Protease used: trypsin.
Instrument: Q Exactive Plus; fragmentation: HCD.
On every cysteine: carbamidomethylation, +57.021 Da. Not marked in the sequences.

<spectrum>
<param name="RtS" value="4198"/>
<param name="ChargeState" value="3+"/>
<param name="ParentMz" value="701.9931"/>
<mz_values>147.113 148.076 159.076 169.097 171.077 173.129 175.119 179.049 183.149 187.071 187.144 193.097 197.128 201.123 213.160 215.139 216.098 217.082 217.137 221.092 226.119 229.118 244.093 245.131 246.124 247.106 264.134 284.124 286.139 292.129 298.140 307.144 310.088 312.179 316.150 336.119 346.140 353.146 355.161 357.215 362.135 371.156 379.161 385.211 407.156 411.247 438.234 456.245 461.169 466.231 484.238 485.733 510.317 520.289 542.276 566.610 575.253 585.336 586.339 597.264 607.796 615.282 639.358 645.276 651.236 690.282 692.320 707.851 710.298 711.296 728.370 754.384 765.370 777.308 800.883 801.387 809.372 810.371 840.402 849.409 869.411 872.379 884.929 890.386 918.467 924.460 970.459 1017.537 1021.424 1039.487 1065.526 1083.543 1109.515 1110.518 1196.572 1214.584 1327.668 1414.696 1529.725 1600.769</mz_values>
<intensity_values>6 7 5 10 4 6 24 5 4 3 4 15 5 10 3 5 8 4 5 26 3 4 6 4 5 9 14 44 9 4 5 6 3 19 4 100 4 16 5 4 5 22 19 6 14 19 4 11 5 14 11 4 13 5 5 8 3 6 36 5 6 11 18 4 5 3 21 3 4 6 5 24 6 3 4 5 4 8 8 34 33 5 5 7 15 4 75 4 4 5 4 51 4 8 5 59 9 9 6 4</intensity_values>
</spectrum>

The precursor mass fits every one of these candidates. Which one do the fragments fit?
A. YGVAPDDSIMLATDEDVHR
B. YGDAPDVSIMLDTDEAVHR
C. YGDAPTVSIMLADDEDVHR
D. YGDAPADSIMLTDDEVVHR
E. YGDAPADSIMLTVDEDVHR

D (YGDAPADSIMLTDDEVVHR). Ion types: b and y; matched: 4 for A, 10 for B, 10 for C, 29 for D and 27 for E.

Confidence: 99%
Fragment matches:
int DA-28: 159.076
int AP: 169.097
int SI-28: 173.129
y1: 175.119
int DA: 187.071
int LT-28: 187.144
a2: 193.097
int LT-18: 197.128
int SI: 201.123
int LT: 215.139
int TD: 217.082
int IM-28: 217.137
b2: 221.092
int EV: 229.118
int GDA: 244.093
int IM: 245.131
int DAP: 284.124
int DSI-18: 298.140
y2: 312.179
int DSI: 316.150
b3: 336.119
int DAPA: 355.161
int PADS: 371.156
a4: 379.161
b4: 407.156
y3: 411.247
int PADSI: 484.238
y8^2+: 485.733
y4: 510.317
y9^2+: 542.276
b6: 575.253
y10^2+: 607.796
int PADSIM: 615.282
y5: 639.358
y12^2+: 707.851
y6: 754.384
y13^2+: 765.370
b8: 777.308
y14^2+: 800.883
y14^2+ 13C: 801.387
y15-18^2+: 840.402
y15^2+: 849.409
y7: 869.411
b9-18: 872.379
y16^2+: 884.929
b9: 890.386
y8: 970.459
b10: 1021.424
y9-18: 1065.526
y9: 1083.543
y10-18: 1196.572
y10: 1214.584
y11: 1327.668
y12: 1414.696
y13: 1529.725
y14: 1600.769